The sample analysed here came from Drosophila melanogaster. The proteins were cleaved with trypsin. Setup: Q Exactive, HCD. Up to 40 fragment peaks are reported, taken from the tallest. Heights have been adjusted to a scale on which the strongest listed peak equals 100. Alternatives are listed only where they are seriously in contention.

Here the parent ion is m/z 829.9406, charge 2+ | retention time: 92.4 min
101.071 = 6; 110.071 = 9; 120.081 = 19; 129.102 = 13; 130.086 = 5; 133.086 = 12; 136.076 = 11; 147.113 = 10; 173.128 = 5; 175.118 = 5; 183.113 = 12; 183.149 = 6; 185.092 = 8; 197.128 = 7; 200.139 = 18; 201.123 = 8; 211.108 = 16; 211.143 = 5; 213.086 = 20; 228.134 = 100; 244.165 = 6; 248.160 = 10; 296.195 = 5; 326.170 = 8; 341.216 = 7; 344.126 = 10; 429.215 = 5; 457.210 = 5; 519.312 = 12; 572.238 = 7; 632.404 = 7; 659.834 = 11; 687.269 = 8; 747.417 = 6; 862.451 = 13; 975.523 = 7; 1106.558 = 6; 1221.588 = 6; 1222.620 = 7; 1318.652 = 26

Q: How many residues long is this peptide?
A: 15 amino acid residues.

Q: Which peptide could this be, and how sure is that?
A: LNLPDMLDDISALTK (prob. 99%)

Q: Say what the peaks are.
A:
147.11: y1 +K
248.16: y2 +T
519.31: y5 +SAL
632.40: y6 +I
747.42: y7 +D
862.45: y8 +D
975.52: y9 +L
1106.56: y10 +M
1221.59: y11 +D
1318.65: y12 +P
659.83: y12^2
228.13: b2 +LN
341.22: b3 +L
129.10: y1-18
130.09: y1-17
211.11: b2-17
200.14: a2
173.13: int IS-28
183.11: int IS-18
183.15: int LP-28
185.09: int PD-28
201.12: int IS
211.14: int LP
213.09: int PD
326.17: int LPD
344.13: int PDM
457.21: int LPDM
572.24: int PDMLD

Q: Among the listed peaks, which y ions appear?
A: y1, y2, y5, y6, y7, y8, y9, y10, y11 and y12.

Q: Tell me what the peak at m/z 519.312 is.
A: That's y5 at m/z 519.312, in other words the last 5 residues (SALTK), charge 1+.

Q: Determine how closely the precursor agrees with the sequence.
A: Theoretical m/z = 829.9371, thus error = +4.2 ppm.

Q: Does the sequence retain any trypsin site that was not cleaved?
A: None.